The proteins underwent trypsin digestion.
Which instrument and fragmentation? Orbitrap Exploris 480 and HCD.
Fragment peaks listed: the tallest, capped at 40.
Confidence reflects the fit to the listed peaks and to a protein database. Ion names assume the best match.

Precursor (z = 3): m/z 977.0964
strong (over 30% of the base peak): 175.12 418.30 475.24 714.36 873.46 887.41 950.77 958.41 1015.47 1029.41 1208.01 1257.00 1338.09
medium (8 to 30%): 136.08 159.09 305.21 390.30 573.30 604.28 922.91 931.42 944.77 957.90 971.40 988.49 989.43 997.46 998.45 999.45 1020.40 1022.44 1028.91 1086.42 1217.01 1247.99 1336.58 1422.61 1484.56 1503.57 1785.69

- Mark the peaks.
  {"175.12": "y1 +R", "475.24": "y3 +WN", "604.28": "y4 +E", "887.41": "y6 +PW", "1015.47": "y7 +Q", "1785.69": "y13", "971.40": "y14++ +R", "1028.91": "y15++ +D", "1086.42": "y16++ +D", "418.30": "b1 +(tmtpro)-L", "873.46": "b5", "988.49": "b6 +D", "714.36": "b10++", "957.90": "b13++ +EY(ph)D", "997.46": "y7-H2O", "998.45": "y7-NH3", "1484.56": "y10-H2O", "1020.40": "y15-NH3++", "1247.99": "y19-NH3++", "390.30": "a1", "136.08": "immonium Y", "159.09": "immonium W", "305.21": "intact tag", "958.41": "b13++ isotope", "999.45": "y7-NH3 isotope"}

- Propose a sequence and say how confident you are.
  {"(tmtpro)-LPQDDDRPADEY(ph)DQPWEWNR": "confident, 99%"}

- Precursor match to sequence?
  The expected m/z is 977.0965, making the error -0.1 ppm.

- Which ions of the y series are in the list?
  y1, y3, y4, y6, y7, y13, y14, y15 and y16.

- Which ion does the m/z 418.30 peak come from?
  The annotation at m/z 418.30 is b1, which stands for the first residue (L), charge 1+.

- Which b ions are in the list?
  b1, b5, b6, b10 and b13.